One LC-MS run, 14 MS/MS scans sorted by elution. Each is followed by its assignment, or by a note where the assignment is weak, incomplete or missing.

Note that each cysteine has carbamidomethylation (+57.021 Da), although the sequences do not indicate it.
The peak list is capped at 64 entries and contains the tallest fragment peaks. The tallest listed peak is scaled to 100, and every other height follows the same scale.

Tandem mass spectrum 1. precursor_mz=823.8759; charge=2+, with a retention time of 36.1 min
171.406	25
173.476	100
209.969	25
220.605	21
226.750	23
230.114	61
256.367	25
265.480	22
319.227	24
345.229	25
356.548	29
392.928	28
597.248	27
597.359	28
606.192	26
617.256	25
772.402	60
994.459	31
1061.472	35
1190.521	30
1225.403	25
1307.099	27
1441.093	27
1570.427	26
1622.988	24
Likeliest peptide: TQVEQCEPTNDAVR
Estimated probability: 0.90
Modifications: only the fixed ones
Calculated monoisotopic mass: 1645.7366 Da
Backbone bonds with an ion: 4 of 13
What each peak is: b2 = 230.114, y7 = 772.402, y9 = 1061.472, y3 = 345.229

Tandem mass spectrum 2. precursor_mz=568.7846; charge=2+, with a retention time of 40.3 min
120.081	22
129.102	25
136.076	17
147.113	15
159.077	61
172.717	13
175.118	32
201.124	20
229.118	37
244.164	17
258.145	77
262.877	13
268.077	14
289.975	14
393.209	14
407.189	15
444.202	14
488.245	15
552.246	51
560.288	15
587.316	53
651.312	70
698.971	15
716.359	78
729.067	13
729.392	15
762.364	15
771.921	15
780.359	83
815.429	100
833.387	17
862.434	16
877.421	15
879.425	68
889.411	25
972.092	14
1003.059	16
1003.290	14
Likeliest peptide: TGVVEVTM(ox)ER
Estimated probability: 0.99
Modifications: oxidation on M8
Calculated monoisotopic mass: 1135.5543 Da
Backbone bonds with an ion: 6 of 9
What each peak is: y7-CH4SO = 815.429, y6 = 780.359, y6-CH4SO = 716.359, b3 = 258.145, y5 = 651.312, y7 = 879.425, b2 = 159.077, y5-CH4SO = 587.316, y4 = 552.246, y1 = 175.118, y4-CH4SO = 488.245

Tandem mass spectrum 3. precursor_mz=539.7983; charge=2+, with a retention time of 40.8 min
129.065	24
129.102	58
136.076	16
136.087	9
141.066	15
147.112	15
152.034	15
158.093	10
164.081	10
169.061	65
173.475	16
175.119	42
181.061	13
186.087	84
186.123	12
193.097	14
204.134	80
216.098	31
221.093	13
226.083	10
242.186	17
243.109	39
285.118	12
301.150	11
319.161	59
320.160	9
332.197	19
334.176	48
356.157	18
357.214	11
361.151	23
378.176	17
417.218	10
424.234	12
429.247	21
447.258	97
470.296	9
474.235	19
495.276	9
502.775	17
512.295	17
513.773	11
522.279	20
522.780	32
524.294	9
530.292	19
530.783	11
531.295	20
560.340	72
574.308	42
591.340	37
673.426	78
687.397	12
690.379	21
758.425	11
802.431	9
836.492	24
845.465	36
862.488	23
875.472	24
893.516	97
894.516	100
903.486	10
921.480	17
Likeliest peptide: QGFGALITSGK
Estimated probability: 0.85
Modifications: none
Calculated monoisotopic mass: 1077.5819 Da
Backbone bonds with an ion: 4 of 10
What each peak is: y9 M+1 = 894.516, y9 = 893.516, y9²⁺ = 447.258, b2 = 186.087, y2 = 204.134, b2-NH3 = 169.061, y1-H2O = 129.102, b6 = 574.308, b9 = 875.472, precursor-NH3²⁺ = 531.295, y1 = 147.112, y2-H2O = 186.123, precursor-H2O²⁺ = 530.783, a2 = 158.093

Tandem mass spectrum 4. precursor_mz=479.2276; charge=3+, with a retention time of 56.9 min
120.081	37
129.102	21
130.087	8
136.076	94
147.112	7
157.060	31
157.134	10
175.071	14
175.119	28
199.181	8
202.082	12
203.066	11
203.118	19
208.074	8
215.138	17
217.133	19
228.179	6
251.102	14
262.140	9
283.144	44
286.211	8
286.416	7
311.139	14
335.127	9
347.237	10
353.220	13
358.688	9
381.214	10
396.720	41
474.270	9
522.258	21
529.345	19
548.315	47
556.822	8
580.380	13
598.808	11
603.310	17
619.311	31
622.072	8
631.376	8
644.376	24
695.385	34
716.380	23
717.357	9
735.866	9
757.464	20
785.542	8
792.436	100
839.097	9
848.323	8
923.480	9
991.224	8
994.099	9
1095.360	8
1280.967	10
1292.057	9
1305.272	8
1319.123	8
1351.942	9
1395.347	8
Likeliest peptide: SDYFMPFSTGKR
Estimated probability: 0.99
Modifications: none
Calculated monoisotopic mass: 1434.6602 Da
Backbone bonds with an ion: 6 of 11
What each peak is: y7 = 792.436, Y immonium = 136.076, y5 = 548.315, y7²⁺ = 396.720, F immonium = 120.081, y6 = 695.385, y1 = 175.119, a2 = 175.071, b2 = 203.066, y8 = 923.480

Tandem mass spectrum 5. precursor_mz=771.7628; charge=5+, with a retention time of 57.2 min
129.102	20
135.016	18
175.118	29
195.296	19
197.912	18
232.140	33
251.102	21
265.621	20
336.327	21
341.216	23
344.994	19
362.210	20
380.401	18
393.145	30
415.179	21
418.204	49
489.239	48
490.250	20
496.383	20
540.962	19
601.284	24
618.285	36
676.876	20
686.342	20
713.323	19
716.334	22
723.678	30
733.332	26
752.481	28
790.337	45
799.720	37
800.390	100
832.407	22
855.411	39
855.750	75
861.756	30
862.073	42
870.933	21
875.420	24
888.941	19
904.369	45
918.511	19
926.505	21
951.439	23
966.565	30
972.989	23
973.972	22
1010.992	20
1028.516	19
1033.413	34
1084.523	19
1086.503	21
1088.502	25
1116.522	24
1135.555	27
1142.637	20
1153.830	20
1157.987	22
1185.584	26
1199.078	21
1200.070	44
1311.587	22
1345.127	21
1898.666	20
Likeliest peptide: DYNVQIKFPDREENPVHSVEPSIQENGDEAGEGR
Estimated probability: 0.90
Modifications: none
Calculated monoisotopic mass: 3853.7780 Da
Backbone bonds with an ion: 12 of 33
What each peak is: y4 = 418.204, y5 = 489.239, y9 = 904.369, y8 = 790.337, b20³⁺ = 799.720, y6 = 618.285, y10 = 1033.413, y2 = 232.140, b3 = 393.145, b18³⁺ = 723.678, y1 = 175.118, internal VQI = 341.216, b16²⁺ = 972.989, b6-NH3 = 716.334, b20²⁺ = 1199.078, a2 = 251.102

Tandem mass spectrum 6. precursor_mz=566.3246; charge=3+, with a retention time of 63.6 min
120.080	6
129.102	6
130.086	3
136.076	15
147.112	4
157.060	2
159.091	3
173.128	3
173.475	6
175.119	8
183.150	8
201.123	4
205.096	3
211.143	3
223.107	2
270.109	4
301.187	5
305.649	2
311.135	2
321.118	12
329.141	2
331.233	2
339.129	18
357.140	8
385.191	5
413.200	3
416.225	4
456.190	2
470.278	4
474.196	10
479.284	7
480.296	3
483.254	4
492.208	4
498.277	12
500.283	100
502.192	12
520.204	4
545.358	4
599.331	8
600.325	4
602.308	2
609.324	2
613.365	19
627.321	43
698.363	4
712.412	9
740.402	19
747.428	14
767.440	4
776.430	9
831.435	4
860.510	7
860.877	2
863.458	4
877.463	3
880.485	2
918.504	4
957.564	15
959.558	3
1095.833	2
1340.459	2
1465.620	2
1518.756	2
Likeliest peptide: RGGNLELPLSDTLAIK
Estimated probability: 0.99
Modifications: none
Calculated monoisotopic mass: 1695.9519 Da
Backbone bonds with an ion: 9 of 15
What each peak is: b6 = 627.321, b7 = 740.402, y9 = 957.564, y7 = 747.428, b5 = 498.277, a7 = 712.412, y8 = 860.510, y9²⁺ = 479.284, y1-H2O = 129.102, b4 = 385.191, y9-H2O²⁺ = 470.278, y5 = 545.358, y1 = 147.112, y1-NH3 = 130.086, internal PLSD = 413.200, y3 = 331.233, b6-NH3²⁺ = 305.649

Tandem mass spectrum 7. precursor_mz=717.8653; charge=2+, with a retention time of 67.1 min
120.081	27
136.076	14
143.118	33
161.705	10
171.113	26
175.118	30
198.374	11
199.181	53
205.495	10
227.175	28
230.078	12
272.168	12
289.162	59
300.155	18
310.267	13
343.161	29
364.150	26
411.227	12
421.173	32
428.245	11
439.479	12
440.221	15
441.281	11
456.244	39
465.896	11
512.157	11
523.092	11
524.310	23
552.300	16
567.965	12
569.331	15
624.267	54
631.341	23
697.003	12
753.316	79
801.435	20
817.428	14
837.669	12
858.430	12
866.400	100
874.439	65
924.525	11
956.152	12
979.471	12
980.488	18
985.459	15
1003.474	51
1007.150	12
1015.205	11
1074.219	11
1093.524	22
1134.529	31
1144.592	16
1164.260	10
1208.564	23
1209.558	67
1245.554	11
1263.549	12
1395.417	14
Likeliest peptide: ILDNLLEGYDNR
Estimated probability: 0.99
Modifications: none
Calculated monoisotopic mass: 1433.7151 Da
Backbone bonds with an ion: 8 of 11
What each peak is: y7 = 866.400, y6 = 753.316, y2 = 289.162, y5 = 624.267, a2 = 199.181, b4 = 456.244, y1 = 175.118, internal LDN = 343.161, b2 = 227.175, y10 = 1208.564, y9 = 1093.524, internal LEG = 300.155, b5-NH3 = 552.300, b5 = 569.331, Y immonium = 136.076, y8 = 979.471

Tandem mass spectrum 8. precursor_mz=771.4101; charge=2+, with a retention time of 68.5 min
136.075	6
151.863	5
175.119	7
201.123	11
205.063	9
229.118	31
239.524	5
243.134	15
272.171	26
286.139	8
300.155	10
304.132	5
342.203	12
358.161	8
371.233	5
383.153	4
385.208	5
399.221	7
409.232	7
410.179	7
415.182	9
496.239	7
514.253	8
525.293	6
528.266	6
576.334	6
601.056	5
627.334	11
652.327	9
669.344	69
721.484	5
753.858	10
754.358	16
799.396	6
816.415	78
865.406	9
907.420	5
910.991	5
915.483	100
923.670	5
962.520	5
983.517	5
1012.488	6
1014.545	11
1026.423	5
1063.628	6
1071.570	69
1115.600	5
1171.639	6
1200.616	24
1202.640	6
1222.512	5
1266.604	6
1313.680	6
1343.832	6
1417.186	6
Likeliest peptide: LDLEGVVFPYHPR
Estimated probability: 0.99
Modifications: none
Calculated monoisotopic mass: 1540.8038 Da
Backbone bonds with an ion: 10 of 12
What each peak is: y7 = 915.483, y6 = 816.415, y9 = 1071.570, y5 = 669.344, b2 = 229.118, y2 = 272.171, y10 = 1200.616, internal LE = 243.134, b3 = 342.203, y8 = 1014.545, a2 = 201.123, b6 = 627.334, internal LEG = 300.155, y5-NH3 = 652.327, internal DLEG = 415.182, internal DLE = 358.161, internal EGV = 286.139, y1 = 175.119, y3 = 409.232, internal LEGV = 399.221, b5 = 528.266, Y immonium = 136.075, y6-NH3 = 799.396, internal EGVV = 385.208

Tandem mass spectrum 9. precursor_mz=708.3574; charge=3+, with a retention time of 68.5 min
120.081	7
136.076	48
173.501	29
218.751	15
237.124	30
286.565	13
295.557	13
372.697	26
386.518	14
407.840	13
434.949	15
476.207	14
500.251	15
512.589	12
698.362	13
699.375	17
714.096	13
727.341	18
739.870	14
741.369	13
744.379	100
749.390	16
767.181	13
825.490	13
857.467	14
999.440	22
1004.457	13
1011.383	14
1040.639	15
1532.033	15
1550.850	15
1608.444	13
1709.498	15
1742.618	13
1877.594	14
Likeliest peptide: ENKGSIDPYVYLPFGNGPR
Estimated probability: 0.60
What each peak is: y7 = 744.379, Y immonium = 136.076, y7²⁺ = 372.697, y7-NH3 = 727.341, y5 = 500.251, y8 = 857.467, b9 = 1004.457, F immonium = 120.081

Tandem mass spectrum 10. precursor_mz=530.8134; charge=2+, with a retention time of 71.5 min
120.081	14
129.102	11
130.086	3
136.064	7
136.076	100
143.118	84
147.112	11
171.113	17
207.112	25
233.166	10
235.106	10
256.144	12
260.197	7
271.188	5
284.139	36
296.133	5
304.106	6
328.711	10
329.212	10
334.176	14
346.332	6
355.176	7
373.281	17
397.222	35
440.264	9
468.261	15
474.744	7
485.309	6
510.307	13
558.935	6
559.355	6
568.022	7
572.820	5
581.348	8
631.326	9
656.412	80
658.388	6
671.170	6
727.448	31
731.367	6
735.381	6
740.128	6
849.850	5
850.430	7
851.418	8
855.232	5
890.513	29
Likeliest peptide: GLYAPWLLK
Estimated probability: 0.99
Modifications: none
Calculated monoisotopic mass: 1059.6117 Da
Backbone bonds with an ion: 7 of 8
What each peak is: Y immonium = 136.076, a2 = 143.118, y5 = 656.412, internal PW = 284.139, internal PWL = 397.222, y6 = 727.448, y7 = 890.513, internal YA-CO = 207.112, y3 = 373.281, b2 = 171.113, internal APWL = 468.261, b3 = 334.176, internal PWLL = 510.307, internal PW-CO = 256.144, y1 = 147.112, y1-H2O = 129.102, internal YA = 235.106, y5²⁺ = 328.711, y2 = 260.197, internal APW = 355.176, y4 = 559.355, y1-NH3 = 130.086

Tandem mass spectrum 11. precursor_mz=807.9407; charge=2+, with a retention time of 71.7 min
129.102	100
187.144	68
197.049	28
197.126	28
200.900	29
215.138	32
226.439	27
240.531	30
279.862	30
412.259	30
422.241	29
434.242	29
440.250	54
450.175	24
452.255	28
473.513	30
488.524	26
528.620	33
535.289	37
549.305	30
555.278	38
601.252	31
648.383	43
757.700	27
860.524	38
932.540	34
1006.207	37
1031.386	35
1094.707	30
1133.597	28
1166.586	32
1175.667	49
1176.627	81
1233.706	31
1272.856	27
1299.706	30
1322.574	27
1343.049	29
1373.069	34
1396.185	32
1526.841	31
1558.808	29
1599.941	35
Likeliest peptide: (pyro)-QSKIDEAVLITWTK
Estimated probability: 0.90
Modifications: cyclisation to pyroglutamate on the N-terminus
Calculated monoisotopic mass: 1613.8665 Da
Backbone bonds with an ion: 6 of 13
What each peak is: y1-H2O = 129.102, b4 = 440.250, y5 = 648.383, y7 = 860.524, b5 = 555.278, y4 = 535.289, a4 = 412.259, y3 = 434.242, b4-H2O = 422.241

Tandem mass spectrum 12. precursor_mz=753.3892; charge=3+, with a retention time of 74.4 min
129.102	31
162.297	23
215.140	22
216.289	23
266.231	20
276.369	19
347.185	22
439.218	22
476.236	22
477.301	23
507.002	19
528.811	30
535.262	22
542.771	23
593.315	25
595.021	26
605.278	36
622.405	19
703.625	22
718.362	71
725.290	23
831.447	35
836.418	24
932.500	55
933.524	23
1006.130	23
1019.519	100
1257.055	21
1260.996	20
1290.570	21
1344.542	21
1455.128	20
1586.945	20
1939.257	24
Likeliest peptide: ANKLQNELDNVSTLLEEAEK
Estimated probability: 0.90
Modifications: none
Calculated monoisotopic mass: 2257.1438 Da
Backbone bonds with an ion: 6 of 19
What each peak is: y9 = 1019.519, y6 = 718.362, y8 = 932.500, y5 = 605.278, y7 = 831.447, y1-H2O = 129.102, y4 = 476.236

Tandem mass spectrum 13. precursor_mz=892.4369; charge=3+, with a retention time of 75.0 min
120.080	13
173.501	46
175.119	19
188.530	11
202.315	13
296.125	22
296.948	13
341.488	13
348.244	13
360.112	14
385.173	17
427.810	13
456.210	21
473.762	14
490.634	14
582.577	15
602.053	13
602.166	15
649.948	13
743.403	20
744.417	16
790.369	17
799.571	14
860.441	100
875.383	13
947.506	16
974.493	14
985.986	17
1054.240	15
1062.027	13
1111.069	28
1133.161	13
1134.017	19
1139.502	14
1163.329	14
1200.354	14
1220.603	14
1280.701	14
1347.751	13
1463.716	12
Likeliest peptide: DPTAAPYVFHDDPYLIPTSALESR
Estimated probability: 0.60
What each peak is: y8 = 860.441, b3-H2O = 296.125, b5 = 456.210, y1 = 175.119, b4 = 385.173, F immonium = 120.080, y18²⁺ = 1062.027

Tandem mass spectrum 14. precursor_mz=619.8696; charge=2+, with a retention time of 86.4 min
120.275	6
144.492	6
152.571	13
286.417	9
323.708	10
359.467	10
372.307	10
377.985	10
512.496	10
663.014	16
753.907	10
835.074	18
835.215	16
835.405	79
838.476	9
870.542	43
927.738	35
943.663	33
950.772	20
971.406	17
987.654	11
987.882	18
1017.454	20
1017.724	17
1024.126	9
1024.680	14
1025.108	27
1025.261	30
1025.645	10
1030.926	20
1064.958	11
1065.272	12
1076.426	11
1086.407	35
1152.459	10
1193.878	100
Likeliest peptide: not identified

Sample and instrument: Species of origin: Mus musculus. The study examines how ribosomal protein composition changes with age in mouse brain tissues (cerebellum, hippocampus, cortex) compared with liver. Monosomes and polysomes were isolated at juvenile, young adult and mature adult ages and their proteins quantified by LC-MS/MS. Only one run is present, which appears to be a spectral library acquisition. The sample: strain: CD-1 IGS. Cleaved with trypsin. Note that the instrument was Orbitrap Fusion.